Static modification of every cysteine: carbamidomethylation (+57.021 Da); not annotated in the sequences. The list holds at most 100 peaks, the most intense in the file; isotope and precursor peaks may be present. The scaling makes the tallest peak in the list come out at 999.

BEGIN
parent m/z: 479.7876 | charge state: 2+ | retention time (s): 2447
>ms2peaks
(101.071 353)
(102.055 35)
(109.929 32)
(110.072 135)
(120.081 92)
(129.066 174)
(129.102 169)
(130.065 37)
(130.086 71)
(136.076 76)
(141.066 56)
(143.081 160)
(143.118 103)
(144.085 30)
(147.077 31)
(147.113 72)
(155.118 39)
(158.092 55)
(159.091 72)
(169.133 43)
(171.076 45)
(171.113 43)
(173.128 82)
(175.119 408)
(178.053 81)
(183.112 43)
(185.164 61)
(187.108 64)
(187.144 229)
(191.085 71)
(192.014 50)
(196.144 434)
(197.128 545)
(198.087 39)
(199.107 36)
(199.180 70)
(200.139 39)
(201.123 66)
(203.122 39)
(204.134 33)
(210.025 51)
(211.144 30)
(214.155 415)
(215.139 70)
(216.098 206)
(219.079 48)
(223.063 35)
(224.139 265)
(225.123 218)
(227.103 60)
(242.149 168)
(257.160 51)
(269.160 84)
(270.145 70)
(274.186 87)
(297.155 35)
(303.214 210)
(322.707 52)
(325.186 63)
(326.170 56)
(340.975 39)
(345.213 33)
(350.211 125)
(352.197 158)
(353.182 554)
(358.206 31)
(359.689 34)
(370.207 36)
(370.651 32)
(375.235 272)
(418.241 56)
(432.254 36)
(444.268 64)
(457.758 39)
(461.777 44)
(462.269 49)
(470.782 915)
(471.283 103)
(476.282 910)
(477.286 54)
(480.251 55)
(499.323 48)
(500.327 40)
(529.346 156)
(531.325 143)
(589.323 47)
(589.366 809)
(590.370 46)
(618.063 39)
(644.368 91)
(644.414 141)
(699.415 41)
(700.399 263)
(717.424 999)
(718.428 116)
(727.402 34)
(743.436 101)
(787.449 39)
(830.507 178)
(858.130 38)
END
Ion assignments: y1 (175.119) | y2 (274.186) | y3 (375.235) | y4 (476.282) | y5 (589.366) | y6 (717.424) | y7 (830.507) | b2 (242.149) | b3 (370.207) | y1-NH3 (158.092) | y2-NH3 (257.160) | y3-NH3 (358.206) | y6-H2O (699.415) | y6-NH3 (700.399) | y6-H2O²⁺ (350.211) | b2-H2O (224.139) | b2-NH3 (225.123) | b3-H2O (352.197) | b3-NH3 (353.182) | a1 (101.071) | a2 (214.155) | parent-H2O²⁺ (470.782) | int. TV-CO (173.128) | int. TV-H2O (183.112) | int. LT-CO (187.144) | int. LT-H2O (197.128) | int. TV (201.123) | int. LT (215.139) | parent-H2O²⁺ 13C (471.283) | y4 13C (477.286) | y5 13C (590.370) | y6 13C (718.428)
ID: QLQLTTVR - near certain, 99%
Modified residues: none; Monoisotopic mass: 957.5607 Da; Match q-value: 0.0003; Stretches of unproven order: none

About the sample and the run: Species of origin: Sus scrofa domesticus. Recorded for this sample: material: cerebellar synaptosome AMPA receptor complexes; treatment: GluA4 nanobody (Nb74) pull-down. Peptides were generated by digestion with trypsin. Instrument: Q Exactive Plus; fragmentation: HCD.